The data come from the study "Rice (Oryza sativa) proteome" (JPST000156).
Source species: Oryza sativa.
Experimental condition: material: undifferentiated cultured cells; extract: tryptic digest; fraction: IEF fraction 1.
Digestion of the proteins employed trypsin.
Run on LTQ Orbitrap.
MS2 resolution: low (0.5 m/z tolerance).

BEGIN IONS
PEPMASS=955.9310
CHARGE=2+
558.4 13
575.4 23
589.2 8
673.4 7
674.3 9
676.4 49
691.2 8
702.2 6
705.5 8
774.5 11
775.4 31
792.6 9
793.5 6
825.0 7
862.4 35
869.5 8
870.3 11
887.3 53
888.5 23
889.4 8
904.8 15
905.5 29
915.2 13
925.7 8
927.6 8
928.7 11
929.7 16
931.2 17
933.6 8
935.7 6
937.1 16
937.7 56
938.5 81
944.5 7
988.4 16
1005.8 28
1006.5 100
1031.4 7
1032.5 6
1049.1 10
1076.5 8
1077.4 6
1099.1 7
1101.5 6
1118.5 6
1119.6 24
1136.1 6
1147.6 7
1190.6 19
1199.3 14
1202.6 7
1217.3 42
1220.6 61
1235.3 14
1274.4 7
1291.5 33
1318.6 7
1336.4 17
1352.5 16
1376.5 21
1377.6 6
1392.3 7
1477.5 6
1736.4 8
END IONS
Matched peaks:
m/z 575.4: y5
m/z 673.4: b6-H2O
m/z 674.3: b6-NH3
m/z 676.4: y6
m/z 691.2: b6
m/z 774.5: b7-H2O
m/z 775.4: y7
m/z 792.6: b7
m/z 793.5: b7 M+1
m/z 825.0: y16^2+
m/z 862.4: y8
m/z 887.3: b8-H2O
m/z 905.5: b8
m/z 944.5: b9-H2O
m/z 1006.5: y10
m/z 1031.4: b10-H2O
m/z 1101.5: y11-H2O
m/z 1118.5: b11-H2O
m/z 1119.6: y11
m/z 1202.6: y12-H2O
m/z 1220.6: y12
m/z 1291.5: y13
m/z 1318.6: b13-H2O
m/z 1336.4: b13
Rank 1: DFNGWATLGSSVTNNDGR (0.99)
Elemental formula: C80H119N25O30 | Error: -4.2 ppm | Backbone bonds with an ion: 9 of 17 | Order taken from the database: D1-F2, N3-W5, G9-S10, N14-R18